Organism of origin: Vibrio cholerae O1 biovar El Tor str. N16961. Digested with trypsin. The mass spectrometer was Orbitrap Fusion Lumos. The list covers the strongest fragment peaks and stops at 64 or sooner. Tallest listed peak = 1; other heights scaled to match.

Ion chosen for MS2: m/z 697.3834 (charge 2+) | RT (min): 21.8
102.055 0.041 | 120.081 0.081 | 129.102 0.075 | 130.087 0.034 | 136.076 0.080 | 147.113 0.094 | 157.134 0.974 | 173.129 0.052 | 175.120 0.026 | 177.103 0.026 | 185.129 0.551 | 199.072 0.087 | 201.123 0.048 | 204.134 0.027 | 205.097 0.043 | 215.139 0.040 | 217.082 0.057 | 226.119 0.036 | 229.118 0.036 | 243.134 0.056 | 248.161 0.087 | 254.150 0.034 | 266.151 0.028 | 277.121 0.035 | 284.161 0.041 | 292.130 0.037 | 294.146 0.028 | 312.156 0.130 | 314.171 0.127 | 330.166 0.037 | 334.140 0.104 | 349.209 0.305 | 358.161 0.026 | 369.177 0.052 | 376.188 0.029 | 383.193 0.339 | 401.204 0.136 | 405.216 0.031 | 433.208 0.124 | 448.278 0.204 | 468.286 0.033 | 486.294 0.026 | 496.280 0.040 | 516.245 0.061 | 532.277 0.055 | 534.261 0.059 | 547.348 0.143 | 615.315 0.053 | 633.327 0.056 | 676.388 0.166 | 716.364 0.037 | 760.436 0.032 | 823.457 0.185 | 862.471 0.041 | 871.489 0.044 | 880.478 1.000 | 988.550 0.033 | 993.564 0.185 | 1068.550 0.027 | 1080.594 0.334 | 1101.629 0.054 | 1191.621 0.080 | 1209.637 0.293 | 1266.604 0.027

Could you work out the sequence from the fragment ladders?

A precursor at m/z 697.3834 with charge 2+ means a neutral mass of 1392.752 Da.

y series read C-terminus first; origin at water plus a proton (19.018):
y1 147.113: +128.095 = K
y2 248.161: +101.048 = T
y3 349.209: +101.048 = T
y4 448.278: +99.069 = V
y5 547.348: +99.070 = V
y6 676.388: +129.040 = E
y7 823.457: +147.069 = F
y8 880.478: +57.021 = G
y9 993.564: +113.086 = L/I
y10 1080.594: +87.030 = S
y11 1209.637: +129.043 = E
How far from the last y ion to MH+? 184.12 = a gap that could be A + L/I

b series, reading in from the N-terminus, initial value a proton (1.007):
b2 185.129: +184.122 = a gap that could be A + L/I
b3 314.171: +129.042 = E
b4 401.204: +87.033 = S

The steps fix [184.122 Da]ESLGFEVVTTK, where a mass stands for residues that they leave open. I and L are not distinguished.

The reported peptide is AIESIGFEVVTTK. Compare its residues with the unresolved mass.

- AI: calculated 184.121, observed 184.122
Its calculated mass is 1392.750 Da, and the precursor gives 1392.752.

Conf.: very strong, 99%
What each peak is: y1 (147.113); y2 (248.161); y3 (349.209); y4 (448.278); y5 (547.348); y6 (676.388); y7 (823.457); y8 (880.478); y9 (993.564); y10 (1080.594); y11 (1209.637); b2 (185.129); b3 (314.171); b4 (401.204); y1-H2O (129.102); y1-NH3 (130.087); y8-H2O (862.471); y11-H2O (1191.621); b4-H2O (383.193); b5-H2O (496.280); a2 (157.134); internal SI-CO (173.129); internal GF-CO (177.103); internal ES-H2O (199.072); internal SI (201.123); internal GF (205.097); internal IE-CO (215.139); internal ES (217.082); internal EV (229.118); internal IE (243.134); internal FE (277.121); internal IES-H2O (312.156); internal IES (330.166); internal GFE (334.140); internal FEV (376.188); internal SIGF (405.216); internal GFEV (433.208); imm. E (102.055); imm. F (120.081)